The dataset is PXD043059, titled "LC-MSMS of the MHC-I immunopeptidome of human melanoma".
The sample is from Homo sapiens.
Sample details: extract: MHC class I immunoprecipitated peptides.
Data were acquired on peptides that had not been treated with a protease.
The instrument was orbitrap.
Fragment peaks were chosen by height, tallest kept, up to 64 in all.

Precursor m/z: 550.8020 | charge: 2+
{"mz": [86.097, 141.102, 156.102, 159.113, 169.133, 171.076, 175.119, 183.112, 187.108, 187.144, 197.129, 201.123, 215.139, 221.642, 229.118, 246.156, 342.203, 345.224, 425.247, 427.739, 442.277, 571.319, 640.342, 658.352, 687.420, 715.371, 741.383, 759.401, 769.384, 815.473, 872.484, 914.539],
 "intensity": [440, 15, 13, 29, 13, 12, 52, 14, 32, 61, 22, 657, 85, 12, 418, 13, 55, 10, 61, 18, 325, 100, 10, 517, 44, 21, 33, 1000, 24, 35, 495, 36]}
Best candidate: DIITSEPVAR
Certainty: 0.99
Modifications: none
Chemical formula: C47H81N13O17
Explained intensity: 93%
Bond coverage: 8 of 9
Protein: BAH and coiled-coil domain-containing protein 1 (BAHCC1, Q9P281)
Organism: Homo sapiens
Residues whose order the peaks leave open: D1-I2
Fragment annotation:
  175.119 y1 +R
  246.156 y2 +A
  345.224 y3 +V
  442.277 y4 +P
  571.319 y5 +E
  658.352 y6 +S
  759.401 y7 +T
  872.484 y8 +I
  229.118 b2 +DI
  342.203 b3 +I
  640.342 y6-18
  741.383 y7-18
  427.739 y8-18^2
  201.123 a2
  169.133 internal PV-28
  187.144 internal IT-28
  197.129 internal PV
  215.139 internal IT
  86.097 immonium L/I